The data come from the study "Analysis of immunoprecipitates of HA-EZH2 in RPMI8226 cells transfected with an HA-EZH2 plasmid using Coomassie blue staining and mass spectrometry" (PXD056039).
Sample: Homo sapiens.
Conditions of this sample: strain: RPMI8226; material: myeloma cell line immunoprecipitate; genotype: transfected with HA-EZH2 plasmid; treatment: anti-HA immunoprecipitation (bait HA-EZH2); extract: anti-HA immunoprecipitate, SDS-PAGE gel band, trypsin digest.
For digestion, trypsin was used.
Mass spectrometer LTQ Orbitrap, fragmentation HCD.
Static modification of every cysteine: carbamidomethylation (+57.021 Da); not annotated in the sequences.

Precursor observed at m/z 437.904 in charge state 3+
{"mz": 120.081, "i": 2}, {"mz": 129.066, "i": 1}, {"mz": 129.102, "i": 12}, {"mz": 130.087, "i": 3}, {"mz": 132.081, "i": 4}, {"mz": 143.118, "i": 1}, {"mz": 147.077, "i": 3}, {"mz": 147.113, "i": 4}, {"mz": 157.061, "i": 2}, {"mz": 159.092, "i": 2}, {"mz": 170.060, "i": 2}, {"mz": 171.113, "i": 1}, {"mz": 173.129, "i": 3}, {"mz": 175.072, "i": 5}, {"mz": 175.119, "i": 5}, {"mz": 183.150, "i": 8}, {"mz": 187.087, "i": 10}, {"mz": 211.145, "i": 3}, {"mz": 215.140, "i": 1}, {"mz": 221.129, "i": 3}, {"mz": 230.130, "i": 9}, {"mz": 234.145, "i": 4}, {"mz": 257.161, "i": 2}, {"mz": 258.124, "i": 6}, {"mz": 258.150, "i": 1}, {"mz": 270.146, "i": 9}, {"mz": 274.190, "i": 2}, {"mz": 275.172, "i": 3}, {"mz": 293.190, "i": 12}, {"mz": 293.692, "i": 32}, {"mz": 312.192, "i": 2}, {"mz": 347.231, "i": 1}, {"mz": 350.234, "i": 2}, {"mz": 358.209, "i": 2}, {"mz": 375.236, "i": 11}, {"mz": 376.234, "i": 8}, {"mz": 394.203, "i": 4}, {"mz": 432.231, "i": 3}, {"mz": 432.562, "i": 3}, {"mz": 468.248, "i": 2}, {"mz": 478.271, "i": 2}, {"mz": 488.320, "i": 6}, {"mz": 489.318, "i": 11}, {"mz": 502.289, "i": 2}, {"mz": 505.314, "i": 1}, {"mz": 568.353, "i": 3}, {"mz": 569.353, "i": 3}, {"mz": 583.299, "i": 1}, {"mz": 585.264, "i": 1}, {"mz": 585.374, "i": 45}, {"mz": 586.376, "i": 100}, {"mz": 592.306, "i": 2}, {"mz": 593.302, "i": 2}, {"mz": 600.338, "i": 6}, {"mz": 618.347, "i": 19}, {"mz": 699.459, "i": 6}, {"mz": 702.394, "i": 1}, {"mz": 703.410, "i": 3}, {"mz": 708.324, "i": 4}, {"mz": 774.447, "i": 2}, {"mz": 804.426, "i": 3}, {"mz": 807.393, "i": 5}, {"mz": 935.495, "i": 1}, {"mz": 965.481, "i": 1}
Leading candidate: KTFKVDDMLSK
Estimated probability: 99%
Mods: none
Formula: C58H98N14O18S
Calculated monoisotopic mass: 1310.6904 Da
Intensity explained: 44%
Bond coverage: 9 of 10
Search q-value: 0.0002
Protein: Polycomb protein SUZ12 (SUZ12, Q15022)
Position in protein: 130-140
Measured neutral mass: 1310.690 Da
Order taken from the database: T2-F3
Peak labels: immonium F 120.081 | y1-H2O 129.102 | y1-NH3 130.087 | y1 147.113 | y2 234.145 | b5-H2O^2 293.692 | y3 347.231 | precursor-NH3^3 432.231 | precursor-NH3^3 13C 432.562 | y8^2 468.248 | y4 478.271 | b4 505.314 | b10^2 583.299 | b5-H2O 586.376 | y10^2 592.306 | y5 593.302 | y6 708.324 | y7 807.393 | y8 935.495 | b8 965.481